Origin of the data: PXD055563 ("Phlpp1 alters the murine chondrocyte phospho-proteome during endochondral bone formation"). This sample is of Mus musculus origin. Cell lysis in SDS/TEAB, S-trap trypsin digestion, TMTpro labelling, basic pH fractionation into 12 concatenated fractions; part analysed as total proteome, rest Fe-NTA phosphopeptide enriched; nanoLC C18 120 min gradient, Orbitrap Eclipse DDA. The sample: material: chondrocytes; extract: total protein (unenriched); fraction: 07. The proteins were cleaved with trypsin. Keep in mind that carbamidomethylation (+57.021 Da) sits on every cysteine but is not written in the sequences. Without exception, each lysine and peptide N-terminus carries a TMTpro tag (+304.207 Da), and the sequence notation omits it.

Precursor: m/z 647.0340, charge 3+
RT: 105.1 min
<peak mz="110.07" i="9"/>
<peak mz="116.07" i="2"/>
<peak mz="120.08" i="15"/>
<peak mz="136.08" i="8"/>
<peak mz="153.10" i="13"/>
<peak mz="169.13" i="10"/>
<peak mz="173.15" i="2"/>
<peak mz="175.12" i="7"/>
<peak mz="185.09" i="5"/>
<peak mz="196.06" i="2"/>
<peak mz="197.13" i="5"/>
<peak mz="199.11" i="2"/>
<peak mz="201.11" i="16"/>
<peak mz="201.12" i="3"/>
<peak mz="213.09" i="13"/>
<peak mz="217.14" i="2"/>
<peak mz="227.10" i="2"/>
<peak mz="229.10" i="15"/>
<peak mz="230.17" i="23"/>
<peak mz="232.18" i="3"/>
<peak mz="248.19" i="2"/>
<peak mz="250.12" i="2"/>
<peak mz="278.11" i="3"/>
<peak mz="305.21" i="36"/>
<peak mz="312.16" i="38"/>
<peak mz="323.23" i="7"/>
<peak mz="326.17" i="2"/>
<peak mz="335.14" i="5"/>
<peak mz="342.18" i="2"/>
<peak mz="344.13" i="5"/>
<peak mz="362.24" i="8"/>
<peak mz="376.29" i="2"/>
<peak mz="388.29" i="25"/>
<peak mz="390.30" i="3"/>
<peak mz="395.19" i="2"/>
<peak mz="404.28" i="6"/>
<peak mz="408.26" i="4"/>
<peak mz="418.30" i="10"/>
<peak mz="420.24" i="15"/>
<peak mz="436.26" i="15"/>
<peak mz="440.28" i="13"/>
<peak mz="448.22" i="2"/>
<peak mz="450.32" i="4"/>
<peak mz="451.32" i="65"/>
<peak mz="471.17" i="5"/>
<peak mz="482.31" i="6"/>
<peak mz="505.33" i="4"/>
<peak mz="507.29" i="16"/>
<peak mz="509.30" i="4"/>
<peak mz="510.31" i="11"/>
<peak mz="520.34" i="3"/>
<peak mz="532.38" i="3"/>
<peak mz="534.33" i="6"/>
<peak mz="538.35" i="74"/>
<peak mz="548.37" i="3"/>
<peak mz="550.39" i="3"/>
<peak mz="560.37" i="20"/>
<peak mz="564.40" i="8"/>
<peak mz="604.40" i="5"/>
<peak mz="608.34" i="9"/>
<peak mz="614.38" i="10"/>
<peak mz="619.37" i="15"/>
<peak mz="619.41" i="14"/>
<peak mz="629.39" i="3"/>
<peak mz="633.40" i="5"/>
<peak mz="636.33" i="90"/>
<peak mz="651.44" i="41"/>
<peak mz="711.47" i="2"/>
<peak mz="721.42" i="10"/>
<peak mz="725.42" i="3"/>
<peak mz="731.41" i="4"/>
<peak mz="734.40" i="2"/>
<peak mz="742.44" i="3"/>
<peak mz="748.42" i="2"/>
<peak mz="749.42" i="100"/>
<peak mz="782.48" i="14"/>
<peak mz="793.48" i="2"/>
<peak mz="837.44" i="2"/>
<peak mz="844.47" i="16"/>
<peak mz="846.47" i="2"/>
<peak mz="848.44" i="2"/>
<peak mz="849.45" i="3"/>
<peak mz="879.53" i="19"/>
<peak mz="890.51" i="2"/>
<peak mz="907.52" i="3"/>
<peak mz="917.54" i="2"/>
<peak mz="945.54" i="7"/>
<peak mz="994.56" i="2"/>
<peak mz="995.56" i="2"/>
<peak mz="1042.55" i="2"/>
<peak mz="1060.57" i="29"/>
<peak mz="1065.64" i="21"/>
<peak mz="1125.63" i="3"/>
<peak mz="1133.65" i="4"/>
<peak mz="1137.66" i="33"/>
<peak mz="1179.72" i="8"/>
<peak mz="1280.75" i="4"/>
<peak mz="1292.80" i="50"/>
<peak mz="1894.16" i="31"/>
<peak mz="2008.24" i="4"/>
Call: MAELPVDPMLSK, very strong
Modified residues: only the fixed ones
Chemical formula: C74[13C]14H149N15[15N]4O24S2
Share of listed intensity explained: 56%
Cleavages seen: 11 of 11
Observed mass: 1938.080 Da
Order taken from the database: none
Fragment assignments:
| m/z | ion |
|---|---|
| 451.32 | y1 |
| 538.35 | y2 |
| 651.44 | y3 |
| 782.48 | y4 |
| 879.53 | y5 |
| 994.56 | y6 |
| 436.26 | b1 |
| 507.29 | b2 |
| 636.33 | b3 |
| 749.42 | b4 |
| 846.47 | b5 |
| 945.54 | b6 |
| 1060.57 | b7 |
| 520.34 | y2-H2O |
| 731.41 | b4-H2O |
| 1042.55 | b7-H2O |
| 408.26 | a1 |
| 608.34 | a3 |
| 721.42 | a4 |
| 917.54 | a6 |
| 169.13 | int. PV-CO |
| 185.09 | int. DP-CO |
| 197.13 | int. PV |
| 201.11 | int. PM-CO |
| 201.12 | int. LS |
| 213.09 | int. DP |
| 229.10 | int. PM |
| 312.16 | int. PVD |
| 342.18 | int. PML |
| 344.13 | int. DPM |
| 305.21 | whole tag |
| 995.56 | y6+i |